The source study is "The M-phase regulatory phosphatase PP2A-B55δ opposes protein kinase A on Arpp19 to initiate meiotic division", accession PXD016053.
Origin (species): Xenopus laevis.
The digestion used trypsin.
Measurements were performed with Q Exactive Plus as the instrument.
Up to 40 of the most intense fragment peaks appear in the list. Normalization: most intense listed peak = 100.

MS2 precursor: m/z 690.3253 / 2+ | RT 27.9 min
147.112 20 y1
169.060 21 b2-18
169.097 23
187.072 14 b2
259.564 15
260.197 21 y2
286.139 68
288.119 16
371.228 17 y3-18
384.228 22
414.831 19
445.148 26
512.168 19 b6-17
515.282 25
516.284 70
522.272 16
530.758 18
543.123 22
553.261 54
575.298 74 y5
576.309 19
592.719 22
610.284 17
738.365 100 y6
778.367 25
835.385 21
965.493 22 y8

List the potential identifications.
1. EGGGNNLYGEELK: very high

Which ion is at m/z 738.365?
m/z 738.365 is labelled y6, which refers to the last 6 residues (YGEELK), charge 1+.

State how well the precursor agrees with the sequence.
-0.3 ppm, based on a calculated m/z of 690.3255.

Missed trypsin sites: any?
Zero missed sites.

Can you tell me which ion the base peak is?
m/z 738.365 is y6: the last 6 residues (YGEELK), charge 1+.